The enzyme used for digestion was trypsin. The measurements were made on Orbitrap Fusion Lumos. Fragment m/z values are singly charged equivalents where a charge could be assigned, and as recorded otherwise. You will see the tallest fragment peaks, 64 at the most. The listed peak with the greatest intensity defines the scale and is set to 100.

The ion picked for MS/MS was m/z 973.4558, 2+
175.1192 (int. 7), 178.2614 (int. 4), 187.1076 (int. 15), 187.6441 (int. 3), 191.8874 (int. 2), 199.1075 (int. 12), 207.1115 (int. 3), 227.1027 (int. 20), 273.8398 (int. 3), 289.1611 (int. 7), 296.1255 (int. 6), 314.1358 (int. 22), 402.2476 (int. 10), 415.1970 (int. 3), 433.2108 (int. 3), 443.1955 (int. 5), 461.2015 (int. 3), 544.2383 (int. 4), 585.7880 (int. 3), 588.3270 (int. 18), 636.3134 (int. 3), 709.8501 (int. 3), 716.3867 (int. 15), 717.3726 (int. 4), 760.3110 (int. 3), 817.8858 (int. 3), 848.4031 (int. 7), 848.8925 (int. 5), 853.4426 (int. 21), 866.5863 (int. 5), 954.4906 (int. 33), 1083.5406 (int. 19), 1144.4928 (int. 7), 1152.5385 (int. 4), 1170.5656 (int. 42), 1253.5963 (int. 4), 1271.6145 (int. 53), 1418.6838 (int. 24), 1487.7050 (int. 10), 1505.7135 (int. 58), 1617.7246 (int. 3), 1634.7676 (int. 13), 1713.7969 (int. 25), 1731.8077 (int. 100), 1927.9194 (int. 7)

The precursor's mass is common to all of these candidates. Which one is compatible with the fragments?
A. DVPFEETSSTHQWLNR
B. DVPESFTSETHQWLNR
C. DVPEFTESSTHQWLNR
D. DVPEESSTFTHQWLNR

B, i.e. DVPESFTSETHQWLNR. Tally of matched b and y ions: 11 for A, 18 for B, 11 for C and 11 for D.

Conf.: confident
Peak identities: 175.1192 y1+; 187.1076 a2+; 199.1075 PE-CO internal; 227.1027 PE internal; 289.1611 y2+; 296.1255 PES-H2O internal; 314.1358 PES internal; 402.2476 y3+; 461.2015 PESF internal; 585.7880 y9++; 588.3270 y4+; 636.3134 y10++; 709.8501 y11++; 716.3867 y5+; 817.8858 y13++; 853.4426 y6+; 954.4906 y7+; 1083.5406 y8+; 1170.5656 y9+; 1253.5963 y10-H2O+; 1271.6145 y10+; 1418.6838 y11+; 1487.7050 y12-H2O+; 1505.7135 y12+; 1617.7246 y13-NH3+; 1634.7676 y13+; 1713.7969 y14-H2O+; 1731.8077 y14+